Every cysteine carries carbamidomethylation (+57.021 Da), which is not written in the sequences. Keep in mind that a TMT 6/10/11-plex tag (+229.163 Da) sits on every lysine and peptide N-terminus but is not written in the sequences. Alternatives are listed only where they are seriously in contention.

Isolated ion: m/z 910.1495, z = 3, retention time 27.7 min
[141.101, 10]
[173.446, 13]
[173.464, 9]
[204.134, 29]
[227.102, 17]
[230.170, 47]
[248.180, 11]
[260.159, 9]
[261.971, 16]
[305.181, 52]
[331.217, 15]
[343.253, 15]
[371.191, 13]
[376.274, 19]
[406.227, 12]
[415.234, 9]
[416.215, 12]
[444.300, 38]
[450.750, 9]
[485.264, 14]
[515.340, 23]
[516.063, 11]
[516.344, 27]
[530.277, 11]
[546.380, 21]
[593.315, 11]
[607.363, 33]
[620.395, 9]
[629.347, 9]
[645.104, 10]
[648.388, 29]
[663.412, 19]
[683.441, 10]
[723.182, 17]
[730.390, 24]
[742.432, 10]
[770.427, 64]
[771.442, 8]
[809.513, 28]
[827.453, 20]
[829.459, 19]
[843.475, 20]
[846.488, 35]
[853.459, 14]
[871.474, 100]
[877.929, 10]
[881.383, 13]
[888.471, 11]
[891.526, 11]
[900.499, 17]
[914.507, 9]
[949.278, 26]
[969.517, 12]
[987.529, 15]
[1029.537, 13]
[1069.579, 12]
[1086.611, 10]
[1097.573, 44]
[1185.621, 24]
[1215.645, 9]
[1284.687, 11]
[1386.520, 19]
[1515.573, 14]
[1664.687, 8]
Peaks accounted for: y1 +K (376.274) | y3 +GI (546.380) | y4 +H (683.441) | y5 +C (843.475) | y6 +A (914.507) | y7 +D (1029.537) | y9 +GV (1185.621) | y9 2+ (593.315) | y10 +V (1284.687) | b4 (530.277) | b5 +V (629.347) | b6 +T (730.390) | b7 +V (829.459) | b8 +A (900.499) | b9 +S (987.529) | b10 +V (1086.611) | b11 +E (1215.645) | b9-H2O (969.517) | int VGVD (371.191) | intact tag (230.170)
Match: GGADVTVASVETQVGVDACHGIK
Confidence in the match: 99%
Calculated mass: 2727.4267 Da; Mass error: -0.0 ppm; Cleavages seen: 16 of 22; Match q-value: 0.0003; From protein: Protein DJ-1 homolog A (DJ1A, Q9FPF0); Location: 31-53; Taxon: Arabidopsis thaliana; Precursor neutral mass: 2727.427 Da

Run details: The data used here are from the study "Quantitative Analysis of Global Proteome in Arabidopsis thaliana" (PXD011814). Source organism: Arabidopsis thaliana. Cleaved with trypsin. Mass spectrometer Q Exactive, fragmentation HCD.